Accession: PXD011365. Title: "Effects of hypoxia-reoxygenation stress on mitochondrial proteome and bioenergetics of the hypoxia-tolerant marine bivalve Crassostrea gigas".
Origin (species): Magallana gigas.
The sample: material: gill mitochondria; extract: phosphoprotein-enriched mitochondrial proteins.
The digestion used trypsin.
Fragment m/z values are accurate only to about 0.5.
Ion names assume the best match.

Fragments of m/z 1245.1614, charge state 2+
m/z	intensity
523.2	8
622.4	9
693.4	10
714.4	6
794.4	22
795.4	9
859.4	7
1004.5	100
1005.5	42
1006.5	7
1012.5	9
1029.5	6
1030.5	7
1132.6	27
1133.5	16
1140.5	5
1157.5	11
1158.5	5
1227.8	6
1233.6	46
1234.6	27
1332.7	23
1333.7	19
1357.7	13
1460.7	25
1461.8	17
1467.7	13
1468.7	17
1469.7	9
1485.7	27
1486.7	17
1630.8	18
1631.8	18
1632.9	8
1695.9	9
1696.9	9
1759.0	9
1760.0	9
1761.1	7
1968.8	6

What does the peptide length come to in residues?
Length: 23 residues.

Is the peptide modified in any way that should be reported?
Negative.

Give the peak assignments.
523.2 → y(4)
622.4 → y(5) +V
693.4 → y(6) +A
794.4 → y(7) +T
1004.5 → y(9) +PI
1132.6 → y(10) +Q
1233.6 → y(11) +T
1332.7 → y(12) +V
1460.7 → y(13) +Q
1630.8 → y(15) +GL
1759.0 → y(16) +Q
859.4 → b(8)
1029.5 → b(10) +GL
1157.5 → b(11) +Q
1357.7 → b(13) +VT
1485.7 → b(14) +Q
1695.9 → b(16) +PI
714.4 → b(7)-NH3
1012.5 → b(10)-NH3
1140.5 → b(11)-NH3
1467.7 → b(14)-H2O
1468.7 → b(14)-NH3
795.4 → y(7) isotope
1005.5 → y(9) isotope
1133.5 → y(10) isotope
1158.5 → b(11) isotope
1234.6 → y(11) isotope
1333.7 → y(12) isotope
1461.8 → y(13) isotope
1469.7 → b(14)-NH3 isotope
1486.7 → b(14) isotope
1631.8 → y(15) isotope
1696.9 → b(16) isotope
1760.0 → y(16) isotope

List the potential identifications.
ALDFGNLQGLQVTQPITAVQGYR (99%)

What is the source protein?
Small ribosomal subunit protein eS17 (CGI_10005808, K1QGB4), residues 113 to 135 (shared; other genes: 7).

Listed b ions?
b8, b10, b11, b13, b14 and b16.

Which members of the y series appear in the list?
y4, y5, y6, y7, y9, y10, y11, y12, y13, y15 and y16.

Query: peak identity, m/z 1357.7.
What appears at m/z 1357.7 is b(13), namely the first 13 residues (ALDFGNLQGLQVT), charge 1+.